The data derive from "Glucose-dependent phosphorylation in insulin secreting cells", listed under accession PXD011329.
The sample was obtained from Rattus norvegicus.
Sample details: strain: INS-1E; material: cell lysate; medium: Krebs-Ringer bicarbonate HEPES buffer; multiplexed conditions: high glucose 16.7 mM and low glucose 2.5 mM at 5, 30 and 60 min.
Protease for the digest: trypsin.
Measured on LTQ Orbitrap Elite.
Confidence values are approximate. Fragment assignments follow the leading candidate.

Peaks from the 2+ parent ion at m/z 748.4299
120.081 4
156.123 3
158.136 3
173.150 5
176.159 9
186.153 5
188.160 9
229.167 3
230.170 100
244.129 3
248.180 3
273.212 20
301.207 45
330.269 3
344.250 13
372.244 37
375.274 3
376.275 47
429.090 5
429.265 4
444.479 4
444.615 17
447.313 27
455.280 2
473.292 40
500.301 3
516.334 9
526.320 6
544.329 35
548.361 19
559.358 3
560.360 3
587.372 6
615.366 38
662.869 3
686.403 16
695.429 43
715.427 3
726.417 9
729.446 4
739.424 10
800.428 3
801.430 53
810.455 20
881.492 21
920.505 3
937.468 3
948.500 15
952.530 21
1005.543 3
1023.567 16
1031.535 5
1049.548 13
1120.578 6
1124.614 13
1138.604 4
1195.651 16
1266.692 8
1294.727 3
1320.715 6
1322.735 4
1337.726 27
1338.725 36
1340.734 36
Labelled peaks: 376.275: y1, 447.313: y2, 548.361: y3, 695.429: y4, 810.455: y5, 881.492: y6, 952.530: y7, 1023.567: y8, 1124.614: y9, 1195.651: y10, 301.207: b1, 372.244: b2, 473.292: b3, 544.329: b4, 615.366: b5, 686.403: b6, 801.430: b7, 948.500: b8, 1049.548: b9, 1120.578: b10, 455.280: b3-18, 526.320: b4-18, 1031.535: b9-18, 273.212: a1, 344.250: a2, 516.334: a4, 587.372: a5, 920.505: a8, 739.424: p-18^2, 244.129: int(ATA), 120.081: F immonium, 230.170: tag ion
Candidate: (tmt)-AATAAADFTAK(tmt) - near certain, 99%
Mods: a TMT 6/10/11-plex tag on the N-terminus and a TMT 6/10/11-plex tag on K11; Mass error: +0.3 ppm; Intensity explained: 75%; Backbone bonds with an ion: 10 of 10; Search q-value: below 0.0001; Measured neutral mass: 1494.845 Da; Order taken from the database: none